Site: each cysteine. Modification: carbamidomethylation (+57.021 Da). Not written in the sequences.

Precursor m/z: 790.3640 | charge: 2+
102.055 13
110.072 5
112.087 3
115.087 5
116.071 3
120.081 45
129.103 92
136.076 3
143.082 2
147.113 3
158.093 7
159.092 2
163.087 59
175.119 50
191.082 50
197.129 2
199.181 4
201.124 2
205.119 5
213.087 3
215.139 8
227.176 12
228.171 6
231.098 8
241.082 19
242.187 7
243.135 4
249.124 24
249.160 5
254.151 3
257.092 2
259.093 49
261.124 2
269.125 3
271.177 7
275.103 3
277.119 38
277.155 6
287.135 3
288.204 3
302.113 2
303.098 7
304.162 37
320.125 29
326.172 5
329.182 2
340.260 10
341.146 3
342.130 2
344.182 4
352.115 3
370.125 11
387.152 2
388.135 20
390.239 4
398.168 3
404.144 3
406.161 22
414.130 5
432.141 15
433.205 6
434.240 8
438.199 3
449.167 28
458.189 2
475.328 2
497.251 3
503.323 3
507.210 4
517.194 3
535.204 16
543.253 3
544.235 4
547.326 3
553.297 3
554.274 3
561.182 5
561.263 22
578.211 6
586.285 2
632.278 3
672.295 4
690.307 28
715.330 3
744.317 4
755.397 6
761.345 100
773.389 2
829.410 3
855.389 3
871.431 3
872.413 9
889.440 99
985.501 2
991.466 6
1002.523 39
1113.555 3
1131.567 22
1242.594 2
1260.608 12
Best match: (carb)-FEEEIKAEQEER
P(correct): 0.99
Theoretical neutral mass: 1578.7162 Da | Mass error: -1.7 ppm | Share of listed intensity explained: 67% | Source protein: EF-hand domain-containing protein D2 (EFHD2, Q96C19) | Position in protein: 207-218 | Precursor neutral mass: 1578.713 Da | Stretches of unproven order: none
Fragment ions:
175.12,y1
304.16,y2
433.21,y3
561.26,y4
690.31,y5
761.35,y6
889.44,y7
1002.52,y8
1131.57,y9
1260.61,y10
191.08,b1
320.13,b2
449.17,b3
578.21,b4
158.09,y1-17
287.14,y2-17
543.25,y4-18
544.24,y4-17
672.30,y5-18
744.32,y6-17
871.43,y7-18
985.50,y8-17
1113.56,y9-18
1242.59,y10-18
302.11,b2-18
872.41,b7-18
163.09,a1
215.14,int(EI-28)
231.10,int(EE-28)
241.08,int(EE-18)
242.19,int(IK)
243.14,int(EI)
259.09,int(EE)
329.18,int(KAE)
370.13,int(EEE-18)
387.15,int(EQE)
388.14,int(EEE)
458.19,int(AEQE)
102.06,immonium E
112.09,immonium R-17
120.08,immonium F

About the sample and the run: This sample is of Homo sapiens origin. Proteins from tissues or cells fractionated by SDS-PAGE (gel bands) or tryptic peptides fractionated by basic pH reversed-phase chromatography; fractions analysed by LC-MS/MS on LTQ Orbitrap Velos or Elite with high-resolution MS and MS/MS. Experimental condition: clinical group: histologically normal; time: adult; material: monocytes; extract: basic reversed-phase peptide fractionation; method: basic reversed-phase fractionation, LTQ Orbitrap Velos; fraction: 04. The digestion used trypsin. Frag. method: HCD.